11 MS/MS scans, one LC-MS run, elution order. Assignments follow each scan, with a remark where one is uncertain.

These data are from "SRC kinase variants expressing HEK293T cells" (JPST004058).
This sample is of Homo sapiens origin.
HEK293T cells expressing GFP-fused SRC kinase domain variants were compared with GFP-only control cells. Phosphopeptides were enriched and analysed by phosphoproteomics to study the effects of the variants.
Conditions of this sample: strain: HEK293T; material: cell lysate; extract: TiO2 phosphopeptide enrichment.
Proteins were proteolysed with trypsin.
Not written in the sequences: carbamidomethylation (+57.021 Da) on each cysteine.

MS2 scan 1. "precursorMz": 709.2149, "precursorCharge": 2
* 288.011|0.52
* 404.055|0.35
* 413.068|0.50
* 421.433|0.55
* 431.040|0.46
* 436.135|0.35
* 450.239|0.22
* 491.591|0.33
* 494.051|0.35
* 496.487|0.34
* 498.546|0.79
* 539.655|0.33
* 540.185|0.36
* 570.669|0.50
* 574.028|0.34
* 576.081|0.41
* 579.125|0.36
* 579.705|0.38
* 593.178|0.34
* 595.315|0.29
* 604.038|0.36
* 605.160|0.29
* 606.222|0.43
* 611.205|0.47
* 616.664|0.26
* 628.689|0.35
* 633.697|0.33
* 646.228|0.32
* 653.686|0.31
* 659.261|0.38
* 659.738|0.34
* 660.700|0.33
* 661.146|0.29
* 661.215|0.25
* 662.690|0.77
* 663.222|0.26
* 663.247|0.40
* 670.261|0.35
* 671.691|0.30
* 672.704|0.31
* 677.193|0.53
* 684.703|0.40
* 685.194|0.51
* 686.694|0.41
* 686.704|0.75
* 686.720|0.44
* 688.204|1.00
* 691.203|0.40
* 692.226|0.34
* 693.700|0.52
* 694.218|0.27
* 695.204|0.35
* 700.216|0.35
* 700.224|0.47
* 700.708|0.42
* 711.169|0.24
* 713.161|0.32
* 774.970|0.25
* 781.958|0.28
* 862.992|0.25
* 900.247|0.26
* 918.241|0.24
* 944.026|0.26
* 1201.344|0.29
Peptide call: unassigned

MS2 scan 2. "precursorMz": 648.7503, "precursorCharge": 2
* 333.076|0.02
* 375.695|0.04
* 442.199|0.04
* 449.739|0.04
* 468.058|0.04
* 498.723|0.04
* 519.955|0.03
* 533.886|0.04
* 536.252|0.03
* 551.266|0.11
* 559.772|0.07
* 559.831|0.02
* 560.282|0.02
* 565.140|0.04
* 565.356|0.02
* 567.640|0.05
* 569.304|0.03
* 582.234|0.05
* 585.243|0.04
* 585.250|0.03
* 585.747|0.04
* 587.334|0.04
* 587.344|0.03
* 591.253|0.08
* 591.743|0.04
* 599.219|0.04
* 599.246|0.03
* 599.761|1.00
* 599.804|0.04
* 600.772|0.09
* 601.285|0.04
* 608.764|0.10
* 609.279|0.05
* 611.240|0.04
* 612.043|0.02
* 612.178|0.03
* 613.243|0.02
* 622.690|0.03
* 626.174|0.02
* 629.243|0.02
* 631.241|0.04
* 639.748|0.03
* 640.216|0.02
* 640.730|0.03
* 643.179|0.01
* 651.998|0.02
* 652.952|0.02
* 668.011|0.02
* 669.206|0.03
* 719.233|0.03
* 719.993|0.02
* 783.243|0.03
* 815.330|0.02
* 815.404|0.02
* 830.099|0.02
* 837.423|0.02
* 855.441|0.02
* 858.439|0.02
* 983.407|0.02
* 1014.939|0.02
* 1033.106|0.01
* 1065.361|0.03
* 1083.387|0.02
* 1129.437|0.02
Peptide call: no peptide assigned

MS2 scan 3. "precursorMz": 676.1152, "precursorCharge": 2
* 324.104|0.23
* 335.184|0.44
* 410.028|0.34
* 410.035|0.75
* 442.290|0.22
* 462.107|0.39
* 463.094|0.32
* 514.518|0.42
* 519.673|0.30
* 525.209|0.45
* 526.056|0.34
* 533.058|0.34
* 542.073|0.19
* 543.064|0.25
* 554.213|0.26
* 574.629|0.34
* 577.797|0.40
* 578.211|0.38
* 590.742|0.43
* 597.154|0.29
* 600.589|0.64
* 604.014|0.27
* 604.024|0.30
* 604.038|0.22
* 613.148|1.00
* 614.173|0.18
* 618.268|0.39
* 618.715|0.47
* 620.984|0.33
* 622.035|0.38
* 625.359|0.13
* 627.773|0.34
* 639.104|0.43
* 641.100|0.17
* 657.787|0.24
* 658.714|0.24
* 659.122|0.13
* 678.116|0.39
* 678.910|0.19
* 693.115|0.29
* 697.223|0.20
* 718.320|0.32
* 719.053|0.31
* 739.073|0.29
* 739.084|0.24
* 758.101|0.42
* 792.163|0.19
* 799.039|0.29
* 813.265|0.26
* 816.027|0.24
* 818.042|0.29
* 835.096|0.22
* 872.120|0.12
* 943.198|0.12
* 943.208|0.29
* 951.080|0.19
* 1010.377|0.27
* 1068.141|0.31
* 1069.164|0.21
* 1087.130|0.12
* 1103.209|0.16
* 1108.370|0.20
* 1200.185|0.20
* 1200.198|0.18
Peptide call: not identified

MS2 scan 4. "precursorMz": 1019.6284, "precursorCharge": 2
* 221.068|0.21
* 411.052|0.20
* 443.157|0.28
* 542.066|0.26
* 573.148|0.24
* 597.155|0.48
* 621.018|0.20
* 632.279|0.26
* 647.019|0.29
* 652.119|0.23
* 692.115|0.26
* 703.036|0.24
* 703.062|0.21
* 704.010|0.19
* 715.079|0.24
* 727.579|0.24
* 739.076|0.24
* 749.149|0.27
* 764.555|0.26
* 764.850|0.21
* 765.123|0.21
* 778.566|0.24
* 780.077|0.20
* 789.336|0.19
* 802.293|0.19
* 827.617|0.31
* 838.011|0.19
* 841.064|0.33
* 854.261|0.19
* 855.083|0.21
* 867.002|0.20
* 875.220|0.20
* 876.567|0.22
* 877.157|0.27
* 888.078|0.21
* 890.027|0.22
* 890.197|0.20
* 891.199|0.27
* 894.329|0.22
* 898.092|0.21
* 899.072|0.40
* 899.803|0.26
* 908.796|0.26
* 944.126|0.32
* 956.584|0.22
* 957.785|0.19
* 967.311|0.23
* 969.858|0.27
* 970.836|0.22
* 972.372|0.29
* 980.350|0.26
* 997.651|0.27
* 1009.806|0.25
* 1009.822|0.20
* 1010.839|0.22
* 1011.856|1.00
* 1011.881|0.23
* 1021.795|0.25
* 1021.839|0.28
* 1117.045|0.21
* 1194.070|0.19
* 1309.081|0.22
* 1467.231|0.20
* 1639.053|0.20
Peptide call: none found

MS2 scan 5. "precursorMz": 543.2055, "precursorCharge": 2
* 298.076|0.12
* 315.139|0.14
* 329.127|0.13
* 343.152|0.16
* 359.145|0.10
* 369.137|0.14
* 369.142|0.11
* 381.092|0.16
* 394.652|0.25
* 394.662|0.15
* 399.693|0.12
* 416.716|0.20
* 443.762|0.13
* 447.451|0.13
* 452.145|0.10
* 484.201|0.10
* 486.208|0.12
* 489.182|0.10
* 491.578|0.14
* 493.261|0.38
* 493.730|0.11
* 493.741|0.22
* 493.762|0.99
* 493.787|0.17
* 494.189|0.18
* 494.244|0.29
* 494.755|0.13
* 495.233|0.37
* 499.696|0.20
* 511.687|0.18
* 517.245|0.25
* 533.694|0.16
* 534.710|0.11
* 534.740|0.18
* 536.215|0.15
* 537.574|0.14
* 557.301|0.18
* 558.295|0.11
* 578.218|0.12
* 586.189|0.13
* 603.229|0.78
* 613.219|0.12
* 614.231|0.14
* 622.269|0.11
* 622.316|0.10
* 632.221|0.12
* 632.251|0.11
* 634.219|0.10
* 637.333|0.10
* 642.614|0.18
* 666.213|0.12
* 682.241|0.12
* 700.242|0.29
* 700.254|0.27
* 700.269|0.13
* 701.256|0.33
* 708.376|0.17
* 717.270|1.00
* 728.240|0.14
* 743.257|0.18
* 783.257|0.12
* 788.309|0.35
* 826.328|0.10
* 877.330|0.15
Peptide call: not identified

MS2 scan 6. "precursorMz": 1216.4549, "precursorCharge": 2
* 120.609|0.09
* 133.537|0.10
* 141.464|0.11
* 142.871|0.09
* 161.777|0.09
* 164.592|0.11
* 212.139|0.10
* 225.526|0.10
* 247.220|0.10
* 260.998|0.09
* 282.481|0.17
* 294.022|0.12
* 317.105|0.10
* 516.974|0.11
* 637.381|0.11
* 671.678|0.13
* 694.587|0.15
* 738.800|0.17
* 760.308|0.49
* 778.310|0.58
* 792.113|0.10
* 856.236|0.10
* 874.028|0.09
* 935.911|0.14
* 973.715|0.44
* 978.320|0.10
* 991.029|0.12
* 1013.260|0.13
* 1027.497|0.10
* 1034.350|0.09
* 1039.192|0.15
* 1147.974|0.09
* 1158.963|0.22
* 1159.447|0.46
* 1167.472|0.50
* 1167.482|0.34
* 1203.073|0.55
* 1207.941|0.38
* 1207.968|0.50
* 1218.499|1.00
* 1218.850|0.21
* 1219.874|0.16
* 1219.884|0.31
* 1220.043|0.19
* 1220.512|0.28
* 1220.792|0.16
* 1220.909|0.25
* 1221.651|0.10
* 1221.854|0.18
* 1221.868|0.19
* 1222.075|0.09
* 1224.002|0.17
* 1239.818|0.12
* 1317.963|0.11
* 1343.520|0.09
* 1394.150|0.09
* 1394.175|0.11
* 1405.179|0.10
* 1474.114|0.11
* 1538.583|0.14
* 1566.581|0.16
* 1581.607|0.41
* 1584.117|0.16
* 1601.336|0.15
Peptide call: none found

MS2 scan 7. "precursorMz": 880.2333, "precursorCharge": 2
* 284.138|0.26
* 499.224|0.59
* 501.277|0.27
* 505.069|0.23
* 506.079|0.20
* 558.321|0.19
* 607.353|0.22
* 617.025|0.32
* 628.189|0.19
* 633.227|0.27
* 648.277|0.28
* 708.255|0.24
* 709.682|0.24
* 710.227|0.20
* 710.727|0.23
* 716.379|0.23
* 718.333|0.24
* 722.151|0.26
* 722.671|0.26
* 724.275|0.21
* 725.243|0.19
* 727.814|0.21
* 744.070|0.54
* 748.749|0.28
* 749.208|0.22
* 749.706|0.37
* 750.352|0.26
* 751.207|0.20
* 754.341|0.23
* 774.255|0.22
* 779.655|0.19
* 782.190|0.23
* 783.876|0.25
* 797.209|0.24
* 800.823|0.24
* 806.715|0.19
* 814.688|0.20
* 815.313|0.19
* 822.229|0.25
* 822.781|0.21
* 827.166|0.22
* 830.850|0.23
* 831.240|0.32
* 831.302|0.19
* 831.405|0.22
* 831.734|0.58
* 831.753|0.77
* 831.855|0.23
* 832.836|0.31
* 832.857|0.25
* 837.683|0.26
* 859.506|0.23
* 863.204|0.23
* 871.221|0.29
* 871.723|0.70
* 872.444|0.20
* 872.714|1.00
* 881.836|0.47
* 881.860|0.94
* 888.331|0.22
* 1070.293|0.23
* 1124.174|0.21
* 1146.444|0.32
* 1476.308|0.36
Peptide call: unknown

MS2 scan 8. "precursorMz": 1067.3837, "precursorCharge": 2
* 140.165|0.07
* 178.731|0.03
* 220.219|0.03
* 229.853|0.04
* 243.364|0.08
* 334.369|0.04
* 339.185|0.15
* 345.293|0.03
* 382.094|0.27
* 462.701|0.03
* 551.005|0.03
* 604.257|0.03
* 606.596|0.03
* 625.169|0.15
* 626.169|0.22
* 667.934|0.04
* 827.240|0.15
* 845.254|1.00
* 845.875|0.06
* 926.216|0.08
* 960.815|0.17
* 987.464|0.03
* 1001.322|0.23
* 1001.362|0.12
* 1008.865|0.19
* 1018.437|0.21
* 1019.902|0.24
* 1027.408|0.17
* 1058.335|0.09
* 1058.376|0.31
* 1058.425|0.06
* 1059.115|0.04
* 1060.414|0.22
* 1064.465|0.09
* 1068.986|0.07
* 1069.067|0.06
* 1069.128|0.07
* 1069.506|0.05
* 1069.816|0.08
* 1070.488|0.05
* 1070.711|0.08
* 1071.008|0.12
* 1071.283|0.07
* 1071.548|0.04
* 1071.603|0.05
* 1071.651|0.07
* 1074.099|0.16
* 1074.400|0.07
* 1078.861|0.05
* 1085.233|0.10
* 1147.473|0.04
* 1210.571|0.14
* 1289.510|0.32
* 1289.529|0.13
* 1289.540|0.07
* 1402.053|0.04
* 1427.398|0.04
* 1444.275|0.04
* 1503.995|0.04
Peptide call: no peptide assigned

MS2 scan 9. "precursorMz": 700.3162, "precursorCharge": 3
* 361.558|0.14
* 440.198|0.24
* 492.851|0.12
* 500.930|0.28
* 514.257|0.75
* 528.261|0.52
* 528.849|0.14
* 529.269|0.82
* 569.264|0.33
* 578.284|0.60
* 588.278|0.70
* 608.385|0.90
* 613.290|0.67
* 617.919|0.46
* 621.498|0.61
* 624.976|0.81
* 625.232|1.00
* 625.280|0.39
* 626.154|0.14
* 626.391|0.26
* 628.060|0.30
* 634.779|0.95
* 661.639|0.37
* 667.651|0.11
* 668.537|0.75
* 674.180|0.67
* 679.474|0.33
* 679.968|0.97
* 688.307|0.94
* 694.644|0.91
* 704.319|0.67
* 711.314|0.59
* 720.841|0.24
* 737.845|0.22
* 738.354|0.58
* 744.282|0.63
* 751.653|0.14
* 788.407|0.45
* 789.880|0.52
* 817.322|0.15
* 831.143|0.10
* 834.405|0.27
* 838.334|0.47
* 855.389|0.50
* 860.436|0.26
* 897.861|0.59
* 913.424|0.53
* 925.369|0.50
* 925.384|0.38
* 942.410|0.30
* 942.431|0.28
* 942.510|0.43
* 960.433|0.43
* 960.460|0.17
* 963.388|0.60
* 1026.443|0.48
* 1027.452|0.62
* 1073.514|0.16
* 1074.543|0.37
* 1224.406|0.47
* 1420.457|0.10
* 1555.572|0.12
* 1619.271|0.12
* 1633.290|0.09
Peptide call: not identified

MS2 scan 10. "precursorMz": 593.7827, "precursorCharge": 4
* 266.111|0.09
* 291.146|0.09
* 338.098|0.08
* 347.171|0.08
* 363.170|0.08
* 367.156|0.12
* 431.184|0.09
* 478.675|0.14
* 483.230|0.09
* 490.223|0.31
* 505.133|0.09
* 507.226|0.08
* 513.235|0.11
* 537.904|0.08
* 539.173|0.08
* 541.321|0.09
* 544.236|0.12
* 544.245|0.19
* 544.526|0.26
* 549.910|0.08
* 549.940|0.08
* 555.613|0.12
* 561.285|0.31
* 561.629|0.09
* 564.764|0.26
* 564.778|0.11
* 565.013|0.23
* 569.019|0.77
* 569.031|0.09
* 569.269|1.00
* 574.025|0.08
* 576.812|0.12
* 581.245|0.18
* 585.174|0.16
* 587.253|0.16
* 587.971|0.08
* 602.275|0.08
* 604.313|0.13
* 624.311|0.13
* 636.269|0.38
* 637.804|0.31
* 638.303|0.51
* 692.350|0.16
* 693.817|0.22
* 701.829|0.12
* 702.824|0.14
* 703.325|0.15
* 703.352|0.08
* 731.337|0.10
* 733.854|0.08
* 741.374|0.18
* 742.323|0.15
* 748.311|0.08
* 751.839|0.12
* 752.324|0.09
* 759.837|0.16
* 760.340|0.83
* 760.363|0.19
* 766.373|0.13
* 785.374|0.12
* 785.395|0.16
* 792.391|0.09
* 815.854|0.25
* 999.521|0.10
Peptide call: none found

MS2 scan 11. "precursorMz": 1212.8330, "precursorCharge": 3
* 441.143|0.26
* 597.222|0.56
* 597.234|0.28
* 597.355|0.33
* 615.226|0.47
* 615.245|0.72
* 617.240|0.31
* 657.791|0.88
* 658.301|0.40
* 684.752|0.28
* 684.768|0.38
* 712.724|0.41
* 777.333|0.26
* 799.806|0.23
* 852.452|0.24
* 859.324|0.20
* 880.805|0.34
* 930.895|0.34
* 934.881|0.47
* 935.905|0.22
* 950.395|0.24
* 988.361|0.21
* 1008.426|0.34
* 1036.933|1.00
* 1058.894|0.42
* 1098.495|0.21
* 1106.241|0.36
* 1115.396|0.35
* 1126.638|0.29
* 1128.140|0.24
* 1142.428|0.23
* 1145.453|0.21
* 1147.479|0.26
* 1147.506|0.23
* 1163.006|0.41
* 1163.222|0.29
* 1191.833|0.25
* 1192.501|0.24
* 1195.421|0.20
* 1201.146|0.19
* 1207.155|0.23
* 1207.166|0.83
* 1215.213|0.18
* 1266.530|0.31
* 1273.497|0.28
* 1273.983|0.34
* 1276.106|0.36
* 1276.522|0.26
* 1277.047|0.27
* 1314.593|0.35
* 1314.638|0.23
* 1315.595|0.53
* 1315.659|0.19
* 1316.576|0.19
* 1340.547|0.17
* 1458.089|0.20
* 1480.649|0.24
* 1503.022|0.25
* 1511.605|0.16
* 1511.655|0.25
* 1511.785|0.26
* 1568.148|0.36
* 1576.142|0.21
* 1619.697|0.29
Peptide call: (-17.03)-QGSGSSQPM(+15.99)EVQEGYGFGSGDDPY(+79.97)SSAEPHVSGVK - 55%
Fragment assignments:
ion	m/z
b_7-H2O	597.22
b_7	615.25
y_8	852.45
b_9	859.32
y_18^2+	934.88
b_10	988.36
y_19^2+	1008.43
y_20^2+	1036.93
parent-NH3^3+	1207.16
y_24-H2O^2+	1266.53
y_28^2+	1511.61